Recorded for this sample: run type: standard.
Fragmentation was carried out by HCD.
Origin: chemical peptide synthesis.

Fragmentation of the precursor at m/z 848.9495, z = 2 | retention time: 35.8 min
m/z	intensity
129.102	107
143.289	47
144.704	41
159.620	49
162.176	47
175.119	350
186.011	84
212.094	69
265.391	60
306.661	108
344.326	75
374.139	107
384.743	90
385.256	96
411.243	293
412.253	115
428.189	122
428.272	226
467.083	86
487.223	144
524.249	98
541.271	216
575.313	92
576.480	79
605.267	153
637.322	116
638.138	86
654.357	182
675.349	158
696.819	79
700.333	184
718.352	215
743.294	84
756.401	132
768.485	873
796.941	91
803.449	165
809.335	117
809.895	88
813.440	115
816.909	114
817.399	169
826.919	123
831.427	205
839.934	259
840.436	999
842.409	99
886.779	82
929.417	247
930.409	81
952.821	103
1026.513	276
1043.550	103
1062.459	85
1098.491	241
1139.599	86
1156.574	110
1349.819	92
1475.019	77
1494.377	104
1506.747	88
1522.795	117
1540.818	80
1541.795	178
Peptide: ANQNLIC(cam)DNLLPRR
Match confidence: high
Monoisotopic mass: 1695.8839 Da
Error: +0.3 ppm
Explained intensity: 49%
Bond coverage: 8 of 13
Precursor neutral mass: 1695.884 Da
Explained peaks:
y1	175.119
y3-17	411.243
b4	428.189
y3	428.272
b5-17	524.249
b5	541.271
b6-17	637.322
b6	654.357
y12(2+)	756.401
y6	768.485
y13(2+)	813.440
precursor-18(2+)	839.934
precursor-17(2+)	840.436
b8	929.417
y8-17	1026.513
y8	1043.550
y9-17	1139.599
b13	1522.795